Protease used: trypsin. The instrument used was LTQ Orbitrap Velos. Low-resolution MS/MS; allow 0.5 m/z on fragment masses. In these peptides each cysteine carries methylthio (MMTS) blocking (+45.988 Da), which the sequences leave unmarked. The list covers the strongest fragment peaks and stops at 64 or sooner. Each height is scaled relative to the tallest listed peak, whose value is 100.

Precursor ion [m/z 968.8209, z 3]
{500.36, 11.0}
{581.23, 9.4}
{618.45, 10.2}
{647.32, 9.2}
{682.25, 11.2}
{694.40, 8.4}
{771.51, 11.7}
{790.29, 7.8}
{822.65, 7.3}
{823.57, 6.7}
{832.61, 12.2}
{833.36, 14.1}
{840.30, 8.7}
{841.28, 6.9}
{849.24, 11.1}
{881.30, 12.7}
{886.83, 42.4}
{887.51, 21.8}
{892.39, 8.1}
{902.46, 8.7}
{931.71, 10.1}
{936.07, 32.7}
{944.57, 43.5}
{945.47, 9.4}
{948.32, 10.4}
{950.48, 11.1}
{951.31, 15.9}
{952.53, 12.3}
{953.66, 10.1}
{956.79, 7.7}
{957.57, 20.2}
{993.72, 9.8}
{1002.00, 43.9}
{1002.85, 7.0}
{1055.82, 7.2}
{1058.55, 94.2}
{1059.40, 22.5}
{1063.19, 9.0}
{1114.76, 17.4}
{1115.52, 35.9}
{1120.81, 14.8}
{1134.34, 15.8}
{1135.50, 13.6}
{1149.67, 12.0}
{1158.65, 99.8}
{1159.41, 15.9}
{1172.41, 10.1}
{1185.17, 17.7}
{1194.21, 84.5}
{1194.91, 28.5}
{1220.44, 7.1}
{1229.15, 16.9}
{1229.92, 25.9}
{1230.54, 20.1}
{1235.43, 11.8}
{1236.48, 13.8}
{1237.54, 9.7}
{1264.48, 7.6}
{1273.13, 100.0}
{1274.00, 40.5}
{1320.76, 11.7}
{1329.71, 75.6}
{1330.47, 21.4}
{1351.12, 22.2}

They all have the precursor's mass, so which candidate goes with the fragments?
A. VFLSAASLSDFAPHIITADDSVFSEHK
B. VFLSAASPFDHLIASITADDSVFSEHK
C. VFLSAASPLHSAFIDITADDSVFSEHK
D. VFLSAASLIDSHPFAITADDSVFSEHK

Candidate D. In terms of matched b and y ions, the counts are 16 for A, 15 for B, 15 for C and 19 for D.

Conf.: 99%
Peak annotations: 647.32 is y5 | 833.36 is y7 | 948.32 is y8 | 1134.34 is y10 | 1235.43 is y11 | 618.45 is y11^2 | 832.61 is y15^2 | 944.57 is y17^2 | 1002.00 is y18^2 | 1058.55 is y19^2 | 1115.52 is y20^2 | 1158.65 is y21^2 | 1194.21 is y22^2 | 1229.92 is y23^2 | 1273.13 is y24^2 | 849.24 is y24^3 | 1329.71 is y25^2 | 886.83 is y25^3 | 936.07 is y26^3 | 902.46 is b9 | 1220.44 is y23-H2O^2 | 771.51 is b8-H2O | 1120.81 is b22-H2O^2 | 500.36 is y4 or b5-H2O | 1320.76 is y25-H2O^2 or b13-H2O | 1135.50 is y10 isotope